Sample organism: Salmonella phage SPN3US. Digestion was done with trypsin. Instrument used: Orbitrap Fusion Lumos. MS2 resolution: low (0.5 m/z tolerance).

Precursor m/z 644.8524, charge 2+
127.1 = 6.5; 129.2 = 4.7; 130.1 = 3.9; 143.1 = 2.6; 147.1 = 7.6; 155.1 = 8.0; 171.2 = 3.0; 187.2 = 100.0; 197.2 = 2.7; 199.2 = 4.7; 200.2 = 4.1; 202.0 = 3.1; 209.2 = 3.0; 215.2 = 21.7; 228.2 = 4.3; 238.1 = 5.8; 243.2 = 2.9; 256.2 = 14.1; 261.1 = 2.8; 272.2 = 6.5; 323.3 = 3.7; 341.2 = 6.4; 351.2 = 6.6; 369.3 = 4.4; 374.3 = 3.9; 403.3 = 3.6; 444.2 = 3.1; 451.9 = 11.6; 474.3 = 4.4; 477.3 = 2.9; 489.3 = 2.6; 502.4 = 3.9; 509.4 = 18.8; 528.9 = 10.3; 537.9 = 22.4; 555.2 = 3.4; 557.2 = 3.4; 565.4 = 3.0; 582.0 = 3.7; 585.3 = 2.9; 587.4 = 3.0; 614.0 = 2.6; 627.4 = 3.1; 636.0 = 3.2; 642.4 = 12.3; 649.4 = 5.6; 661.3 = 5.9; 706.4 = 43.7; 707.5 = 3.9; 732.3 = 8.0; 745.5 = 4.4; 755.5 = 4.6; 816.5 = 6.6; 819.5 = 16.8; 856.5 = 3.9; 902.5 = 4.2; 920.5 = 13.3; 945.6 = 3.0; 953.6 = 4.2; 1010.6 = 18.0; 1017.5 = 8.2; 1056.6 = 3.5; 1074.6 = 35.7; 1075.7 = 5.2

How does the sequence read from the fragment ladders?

A neutral mass of 1287.690 Da follows from the precursor at m/z 644.8524 with charge 2+.

Here is the y series, read from the C-terminus and starting from water plus a proton (19.018):
y1 147.1: +128.1 = K/Q
y3 374.3: +227.2 = a gap that fits A + R, or K/Q + V, or L/I + N (order open)
y4 502.4: +128.1 = K/Q
y5 649.4: +147.0 = a mass that would fit F, or M(+15.99)
y6 706.4: +57.0 = G
y7 819.5: +113.1 = L/I
y8 920.5: +101.0 = T
y9 1017.5: +97.0 = P
y10 1074.6: +57.1 = G
Mass difference, last y ion to MH+: 214.1 = a gap that fits D + V, or L/I + T (order open)

Here is the b series, read from the N-terminus and starting from a proton (1.007):
b2 215.2: +214.2 = a gap that fits D + V, or L/I + T (order open)
b3 272.2: +57.0 = G
b4 369.3: +97.1 = P

Result: (214.2 Da)GPTLG(147.0 Da)(K/Q)(227.2 Da)(K/Q), incomplete where a mass is shown. Read L as L or I.

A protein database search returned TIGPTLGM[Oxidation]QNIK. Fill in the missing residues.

214.2 Da is TI, whose residues add up to 214.132.
147.0 Da is M[Oxidation], whose residues add up to 147.035.
227.2 Da is NI, whose residues add up to 227.127.
Its calculated mass is 1287.686 Da, and the precursor gives 1287.690.

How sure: very strong, 98%
Marked peaks: 129.2 = y1-H2O+; 147.1 = y1+; 187.2 = a2+; 197.2 = b2-H2O+; 215.2 = b2+; 243.2 = y2-NH3+; 272.2 = b3+; 341.2 = a4+; 351.2 = b4-H2O+; 369.3 = b4+; 374.3 = y3+; 451.9 = y8-H2O++; 502.4 = y4+; 509.4 = y9++; 528.9 = y10-H2O++; 537.9 = y10++; 565.4 = b6-H2O+; 636.0 = precursor-H2O++; 649.4 = y5+; 706.4 = y6+; 707.5 = y6+ isotope; 819.5 = y7+; 902.5 = y8-H2O+; 920.5 = y8+; 1017.5 = y9+; 1056.6 = y10-H2O+; 1074.6 = y10+; 1075.7 = y10+ isotope